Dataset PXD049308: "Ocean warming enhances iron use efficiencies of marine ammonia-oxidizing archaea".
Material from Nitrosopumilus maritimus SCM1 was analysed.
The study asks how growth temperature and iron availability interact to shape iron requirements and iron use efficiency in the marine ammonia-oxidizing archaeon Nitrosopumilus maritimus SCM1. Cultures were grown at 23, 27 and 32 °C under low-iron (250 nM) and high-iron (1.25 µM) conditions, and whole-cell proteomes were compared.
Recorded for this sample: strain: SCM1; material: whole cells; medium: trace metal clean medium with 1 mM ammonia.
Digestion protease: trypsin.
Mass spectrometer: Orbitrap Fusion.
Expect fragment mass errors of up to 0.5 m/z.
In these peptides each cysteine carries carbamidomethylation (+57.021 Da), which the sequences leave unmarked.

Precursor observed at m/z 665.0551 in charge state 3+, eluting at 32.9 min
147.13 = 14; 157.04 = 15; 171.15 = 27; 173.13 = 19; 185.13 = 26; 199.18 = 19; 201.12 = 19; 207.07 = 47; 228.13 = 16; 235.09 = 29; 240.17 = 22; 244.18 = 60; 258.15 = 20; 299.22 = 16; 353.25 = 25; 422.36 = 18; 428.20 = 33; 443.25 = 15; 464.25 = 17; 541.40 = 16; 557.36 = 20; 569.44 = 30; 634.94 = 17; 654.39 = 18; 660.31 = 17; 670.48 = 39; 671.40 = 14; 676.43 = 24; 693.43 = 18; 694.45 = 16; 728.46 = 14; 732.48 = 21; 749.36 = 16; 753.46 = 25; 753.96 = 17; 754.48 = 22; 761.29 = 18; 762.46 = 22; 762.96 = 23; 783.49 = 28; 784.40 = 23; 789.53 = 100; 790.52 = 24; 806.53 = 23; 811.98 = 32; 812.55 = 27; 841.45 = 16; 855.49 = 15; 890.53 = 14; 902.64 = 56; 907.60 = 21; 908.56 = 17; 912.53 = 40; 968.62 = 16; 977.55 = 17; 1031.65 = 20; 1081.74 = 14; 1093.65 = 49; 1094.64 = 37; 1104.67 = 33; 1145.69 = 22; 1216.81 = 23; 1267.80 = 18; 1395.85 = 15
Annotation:
147.13  y1
171.15  b2
240.17  b3-H2O
244.18  y2
258.15  b3
353.25  b4-H2O
443.25  y4
541.40  y10++
557.36  y5
670.48  y6
671.40  y6 13C
753.46  y14-H2O++
762.46  y14++
783.49  b8 or y7
912.53  b9
968.62  y9
1081.74  y10
1267.80  y12
1395.85  y13
Candidate peptides:
1. VASIVQQGELNAIINAKPK, probability 99%
PTMs: none
Elemental formula: C88H153N25O27
Cleavages seen: 12 of 18
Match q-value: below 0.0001
From protein: SMC domain protein (Nmar_1245, A9A1G2)
Residues: 135-153
Order taken from the database: V1-A2, I4-V5, G8-E9, N11-I13, A16-K17